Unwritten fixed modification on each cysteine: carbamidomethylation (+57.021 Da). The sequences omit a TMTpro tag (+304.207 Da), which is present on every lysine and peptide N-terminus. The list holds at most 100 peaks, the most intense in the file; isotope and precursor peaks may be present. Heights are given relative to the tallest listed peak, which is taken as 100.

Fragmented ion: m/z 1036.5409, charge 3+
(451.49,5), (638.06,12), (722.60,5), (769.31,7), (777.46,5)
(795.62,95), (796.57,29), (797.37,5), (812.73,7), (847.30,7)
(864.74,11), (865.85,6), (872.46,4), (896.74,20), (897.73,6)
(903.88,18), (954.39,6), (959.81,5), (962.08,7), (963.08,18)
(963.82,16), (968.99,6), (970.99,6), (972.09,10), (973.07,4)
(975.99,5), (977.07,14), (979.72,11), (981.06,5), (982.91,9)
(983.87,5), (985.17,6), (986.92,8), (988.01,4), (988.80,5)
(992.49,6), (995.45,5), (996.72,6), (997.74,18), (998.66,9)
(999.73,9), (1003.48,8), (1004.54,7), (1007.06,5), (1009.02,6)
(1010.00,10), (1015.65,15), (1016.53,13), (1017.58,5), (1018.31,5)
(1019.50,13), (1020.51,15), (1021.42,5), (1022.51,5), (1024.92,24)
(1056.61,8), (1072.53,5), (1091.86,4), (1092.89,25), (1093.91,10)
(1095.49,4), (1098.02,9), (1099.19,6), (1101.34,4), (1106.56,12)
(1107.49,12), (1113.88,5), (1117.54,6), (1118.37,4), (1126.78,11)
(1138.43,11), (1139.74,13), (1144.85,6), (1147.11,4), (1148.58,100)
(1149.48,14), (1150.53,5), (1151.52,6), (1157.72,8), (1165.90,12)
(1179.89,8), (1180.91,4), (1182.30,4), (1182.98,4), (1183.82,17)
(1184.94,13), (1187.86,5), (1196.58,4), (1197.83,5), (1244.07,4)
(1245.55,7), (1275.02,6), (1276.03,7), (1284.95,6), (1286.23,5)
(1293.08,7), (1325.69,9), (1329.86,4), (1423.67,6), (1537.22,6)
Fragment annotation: 451.49 y1 +K; 795.62 y4 +PCS; 896.74 y5 +T; 997.74 y6 +T; 1126.78 y7 +E; 1183.82 y8 +G; 1284.95 y9 +T; 864.74 b5; 979.72 b6 +D; 1092.89 b7 +L; 1179.89 b8 +S; 812.73 b12++; 963.08 b15++ +SLT; 999.73 y16-H2O++; 903.88 b14-H2O++; 982.91 b16-H2O++; 1148.58 b19-H2O++; 796.57 y4 iso1; 865.85 b5 iso1; 897.73 y5 iso1; 998.66 y6 iso1; 1093.91 b7 iso1; 1180.91 b8 iso1; 1184.94 y8 iso1
Matches: {"LFEAVDLSIDESSLTGETTPCSK": "99%"}
PTMs: only the fixed ones; Formula: C122[13C]14H221N27[15N]4O48S; Theoretical neutral mass: 3106.5877 Da; Error: +4.2 ppm; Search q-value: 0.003; Protein's organism: Homo sapiens; Measured neutral mass: 3106.601 Da

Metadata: Sampled organism(s): Homo sapiens. Cleaved with trypsin. Fragmentation type: CID. The fragment scans are low resolution (about ±0.5 m/z).